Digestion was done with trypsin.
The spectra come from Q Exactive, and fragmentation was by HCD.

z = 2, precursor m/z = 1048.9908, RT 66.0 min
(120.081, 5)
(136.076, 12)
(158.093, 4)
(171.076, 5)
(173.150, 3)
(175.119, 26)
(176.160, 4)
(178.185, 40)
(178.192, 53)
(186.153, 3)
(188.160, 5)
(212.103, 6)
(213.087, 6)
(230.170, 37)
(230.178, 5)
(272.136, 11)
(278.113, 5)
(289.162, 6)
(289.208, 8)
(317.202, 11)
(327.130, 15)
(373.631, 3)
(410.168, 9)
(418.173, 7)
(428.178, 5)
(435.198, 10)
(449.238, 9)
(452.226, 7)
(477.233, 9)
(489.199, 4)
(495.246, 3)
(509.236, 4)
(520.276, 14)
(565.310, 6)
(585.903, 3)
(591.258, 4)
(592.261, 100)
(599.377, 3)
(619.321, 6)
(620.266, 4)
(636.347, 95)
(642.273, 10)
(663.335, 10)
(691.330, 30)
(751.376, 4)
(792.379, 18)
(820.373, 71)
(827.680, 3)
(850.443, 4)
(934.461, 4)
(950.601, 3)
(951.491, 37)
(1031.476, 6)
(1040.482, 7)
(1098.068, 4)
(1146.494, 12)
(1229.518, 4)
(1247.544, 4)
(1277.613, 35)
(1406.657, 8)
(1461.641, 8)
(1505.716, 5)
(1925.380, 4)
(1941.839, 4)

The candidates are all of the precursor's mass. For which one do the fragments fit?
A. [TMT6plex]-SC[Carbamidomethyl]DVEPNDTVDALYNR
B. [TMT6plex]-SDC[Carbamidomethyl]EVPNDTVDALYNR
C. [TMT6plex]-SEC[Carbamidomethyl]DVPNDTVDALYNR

The answer is A, [TMT6plex]-SC[Carbamidomethyl]DVEPNDTVDALYNR. How many b and y ions match? 20 for A, 17 for B and 15 for C.

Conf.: high, 99%
Peak annotations:
imm(Y)	136.076
y(1)-NH3+	158.093
y(1)+	175.119
internal PN	212.103
tag ion	230.170
y(2)-NH3+	272.136
internal YN	278.113
y(2)+	289.162
a(1)+	289.208
b(1)+	317.202
internal PND	327.130
internal PNDT	428.178
y(3)-NH3+	435.198
a(2)+	449.238
y(3)+	452.226
b(2)+	477.233
y(4)+	565.310
b(3)+	592.261
y(5)-NH3+	619.321
y(5)+	636.347
internal PNDTVD	642.273
a(4)+	663.335
b(4)+	691.330
y(6)+	751.376
a(5)+	792.379
b(5)+	820.373
y(7)+	850.443
y(8)-NH3+	934.461
y(8)+	951.491
b(7)+	1031.476
p-NH3++	1040.482
b(8)+	1146.494
b(9)+	1247.544
y(11)+	1277.613
y(12)+	1406.657
b(11)+	1461.641
y(13)+	1505.716